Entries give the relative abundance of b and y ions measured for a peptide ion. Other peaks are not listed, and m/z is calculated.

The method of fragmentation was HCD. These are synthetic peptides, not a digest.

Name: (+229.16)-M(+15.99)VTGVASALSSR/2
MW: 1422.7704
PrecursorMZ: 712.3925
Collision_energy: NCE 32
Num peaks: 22
175.119 549 y1
262.151 100 y2
349.183 90 y3
377.206 579 b1
462.267 70 y4
476.274 270 b2
533.304 150 y5
577.322 140 b3
620.336 160 y6
634.343 110 b4
691.373 509 y7
733.412 240 b5
790.442 140 y8
804.449 160 b6
847.463 909 y9
891.481 100 b7
948.511 999 y10
962.518 230 b8
1047.579 999 y11
1075.602 180 b9
1162.634 80 b10
1249.666 70 b11

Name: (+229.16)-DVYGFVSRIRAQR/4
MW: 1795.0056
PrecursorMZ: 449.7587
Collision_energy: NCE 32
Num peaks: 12
175.119 182 y1
378.228 45 y9 3+
397.235 45 y10 3+
443.770 91 y7 2+
444.266 726 b2
451.590 999 y11 3+
493.304 91 y8 2+
566.839 45 y9 2+
595.349 136 y10 2+
607.329 91 b3
664.350 227 b4
811.419 45 b5

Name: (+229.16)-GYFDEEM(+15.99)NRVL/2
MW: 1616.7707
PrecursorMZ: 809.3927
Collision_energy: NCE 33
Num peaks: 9
287.192 10 b1
450.255 10 b2
597.323 10 b3
694.311 20 b9 2+
712.350 70 b4
777.392 999 y6
841.393 20 b5
906.435 20 y7
970.436 30 b6

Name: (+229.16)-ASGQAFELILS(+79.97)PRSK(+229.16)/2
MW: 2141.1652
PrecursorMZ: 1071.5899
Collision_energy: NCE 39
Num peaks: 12
301.207 360 b1
376.276 330 y1
388.239 210 b2
445.261 140 b3
463.308 140 y2
573.319 420 b4
644.357 330 b5
716.462 999 y4
791.425 250 b6
920.468 519 b7
1033.552 270 b8
1146.636 140 b9

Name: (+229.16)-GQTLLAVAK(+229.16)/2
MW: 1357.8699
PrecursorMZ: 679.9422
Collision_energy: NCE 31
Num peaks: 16
287.192 176 b1
376.276 588 y1
415.250 353 b2
447.313 999 y2
516.298 411 b3
546.381 646 y3
617.418 940 y4
629.382 705 b4
730.502 823 y5
742.466 881 b5
813.503 823 b6
843.586 353 y6
912.572 705 b7
944.634 411 y7
983.609 411 b8
1072.693 118 y8

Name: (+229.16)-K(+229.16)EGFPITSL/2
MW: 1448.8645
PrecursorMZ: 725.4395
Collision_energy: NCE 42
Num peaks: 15
132.102 50 y1
219.134 120 y2
320.182 30 y3
460.784 999 b4 2+
509.310 380 b5 2+
530.318 20 y5
565.852 210 b6 2+
587.428 70 b1
616.376 70 b7 2+
659.892 10 b8 2+
716.471 50 b2
773.492 110 b3
920.561 170 b4
1017.613 10 b5
1130.697 10 b6

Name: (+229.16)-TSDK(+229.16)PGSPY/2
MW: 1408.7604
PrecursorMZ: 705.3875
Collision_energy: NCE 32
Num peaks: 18
182.081 10 y1
279.134 280 y2
331.218 120 b1
366.166 20 y3
418.250 50 b2
445.771 330 b4 2+
494.297 30 b5 2+
520.240 100 y5
522.808 160 b6 2+
533.277 919 b3
566.324 999 b7 2+
614.851 80 b8 2+
877.498 679 y6
890.535 170 b4
992.525 50 y7
1044.609 30 b6
1079.557 140 y8
1131.641 110 b7

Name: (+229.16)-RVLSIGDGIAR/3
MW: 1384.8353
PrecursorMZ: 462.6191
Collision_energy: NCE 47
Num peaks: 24
175.119 919 y1
193.639 509 b1 2+
243.174 60 b2 2+
246.156 220 y2
299.716 60 b3 2+
343.232 150 b4 2+
359.240 50 y3
386.271 200 b1
399.774 30 b5 2+
416.262 999 y4
485.340 40 b2
485.798 579 b7 2+
514.309 150 b8 2+
531.289 80 y5
588.310 380 y6
598.424 40 b3
685.456 60 b4
701.394 60 y7
788.426 80 y8
855.561 20 b6
901.510 40 y9
970.588 110 b7
1000.579 20 y10
1027.610 40 b8

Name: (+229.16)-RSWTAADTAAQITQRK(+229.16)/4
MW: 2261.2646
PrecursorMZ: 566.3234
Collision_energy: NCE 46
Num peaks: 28
193.639 150 b1 2+
237.155 90 b2 2+
266.692 20 y2 2+
330.195 40 b3 2+
330.721 50 y3 2+
376.276 999 y1
380.719 140 b4 2+
416.237 130 b5 2+
451.756 130 b6 2+
501.816 50 y6 2+
509.269 999 b7 2+
532.377 50 y2
537.335 190 y7 2+
559.793 400 b8 2+
572.854 170 y8 2+
595.312 300 b9 2+
623.377 160 y9 2+
630.830 70 b10 2+
659.383 40 b3
680.891 100 y10 2+
694.860 30 b11 2+
716.409 140 y11 2+
751.928 20 y12 2+
760.430 40 b4
831.467 60 b5
902.505 30 b6
1017.531 70 b7
1260.653 30 b10